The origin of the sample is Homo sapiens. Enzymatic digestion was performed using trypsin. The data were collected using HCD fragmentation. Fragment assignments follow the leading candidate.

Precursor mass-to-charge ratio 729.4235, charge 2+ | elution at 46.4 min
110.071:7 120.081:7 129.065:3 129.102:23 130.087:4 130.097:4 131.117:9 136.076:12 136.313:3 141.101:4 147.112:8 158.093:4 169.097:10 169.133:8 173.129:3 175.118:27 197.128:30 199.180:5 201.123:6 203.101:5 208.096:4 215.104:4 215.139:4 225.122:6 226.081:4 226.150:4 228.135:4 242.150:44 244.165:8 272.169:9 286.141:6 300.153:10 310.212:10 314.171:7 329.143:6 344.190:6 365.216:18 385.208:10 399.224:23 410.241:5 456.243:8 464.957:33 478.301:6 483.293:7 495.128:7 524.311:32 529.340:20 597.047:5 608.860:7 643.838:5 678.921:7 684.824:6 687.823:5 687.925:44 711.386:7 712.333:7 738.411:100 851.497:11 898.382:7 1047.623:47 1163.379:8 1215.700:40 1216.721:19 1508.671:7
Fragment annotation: y1-H2O 129.102 | y1-NH3 130.087 | y1 147.112 | b2-NH3 225.122 | b2 242.150 | y2 244.165 | int(PVI) 310.212 | int(PAPV) 365.216 | b4 410.241 | int(PAPVI) 478.301 | y5 483.293 | y11++ 524.311 | y8 738.411 | y9 851.497 | y11 1047.623 | y13 1215.700
Match: LQPAPVIPSAPAAPK isolated at M+1 - 0.90
Molecular formula: C68H113N17O18
Monoisotopic mass: 1455.8449 Da
Taxon: Homo sapiens
Neutral mass: 1456.832 Da (M+1 peak)
Order not shown by the fragments: L1-Q2, P3-A4, P5-V6, P8-A10, P11-A13